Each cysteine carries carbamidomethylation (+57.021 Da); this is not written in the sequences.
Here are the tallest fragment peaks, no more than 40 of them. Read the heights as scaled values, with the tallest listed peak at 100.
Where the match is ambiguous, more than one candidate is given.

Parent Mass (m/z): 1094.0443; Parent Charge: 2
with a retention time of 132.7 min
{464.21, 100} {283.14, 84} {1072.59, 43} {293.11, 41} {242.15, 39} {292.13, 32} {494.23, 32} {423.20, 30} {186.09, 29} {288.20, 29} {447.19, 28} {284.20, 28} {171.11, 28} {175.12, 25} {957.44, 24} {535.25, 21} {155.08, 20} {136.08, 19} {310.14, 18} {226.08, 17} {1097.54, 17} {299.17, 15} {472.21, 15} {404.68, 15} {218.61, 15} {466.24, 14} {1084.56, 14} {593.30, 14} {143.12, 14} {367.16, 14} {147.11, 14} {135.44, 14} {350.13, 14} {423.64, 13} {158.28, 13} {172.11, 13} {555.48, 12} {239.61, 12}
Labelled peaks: 310.14 [y2 +QY], 367.16 [y3 +G], 464.21 [y4 +P], 535.25 [y5 +A], 957.44 [y9], 171.11 [b2 +LG], 284.20 [b3 +L], 292.13 [y2-H2O], 293.11 [y2-NH3], 350.13 [y3-NH3], 447.19 [y4-NH3], 143.12 [a2], 283.14 [internal PGQ], 299.17 [internal GLQ], 423.20 [internal HGLD], 466.24 [internal QTVH], 472.21 [internal QNTQ], 136.08 [imm Y]
Likeliest peptide: LGLQNTQFQTVHGLDAPGQY
Confidence: 0.90
Mods: none
Elemental formula: C97H147N27O31
Bonds covered: 7 of 19
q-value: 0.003
Protein: serine-type D-Ala-D-Ala carboxypeptidase (dacA, B4EV04)
Protein positions: 169-188
Taxon: Proteus mirabilis
Measured neutral mass: 2186.074 Da
Residues the ladder does not order: L1-G2, Q4-V11, H12-D15, Q19-Y20

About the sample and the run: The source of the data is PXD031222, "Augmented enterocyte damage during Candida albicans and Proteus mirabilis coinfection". The study's record names Candida albicans and Proteus mirabilis HI4320. Sample details: strain: HI4320; medium: KBM cell culture medium; treatment: none (unconditioned medium); time: 5 h. For digestion, trypsin was used. Mass spectrometer: Q Exactive HF.